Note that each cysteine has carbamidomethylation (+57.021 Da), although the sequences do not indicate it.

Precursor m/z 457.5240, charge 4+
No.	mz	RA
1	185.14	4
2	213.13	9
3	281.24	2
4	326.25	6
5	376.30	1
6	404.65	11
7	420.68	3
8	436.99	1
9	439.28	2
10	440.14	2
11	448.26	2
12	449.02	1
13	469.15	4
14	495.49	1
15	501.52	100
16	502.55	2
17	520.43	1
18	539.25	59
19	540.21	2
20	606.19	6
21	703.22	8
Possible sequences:
* VLLPPPPADKPAEKQVK (fairly high, 90%)
Modified residues: none
Error: +0.2 ppm
Bonds covered: 4 of 16
Species: Mus musculus
Stretches of unproven order: V1-L2, P7-K17
Peak labels:
  501.52 y14^3+
  539.25 y15^3+
  404.65 y11^3+
  213.13 b2
  703.22 y13^2+
  606.19 y11^2+
  326.25 b3
  469.15 y13^3+
  185.14 a2

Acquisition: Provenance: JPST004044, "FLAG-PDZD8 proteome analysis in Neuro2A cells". Material from Mus musculus was analysed. enzyme=trypsin. Which instrument? LTQ Orbitrap. Low-resolution MS/MS; allow 0.5 m/z on fragment masses.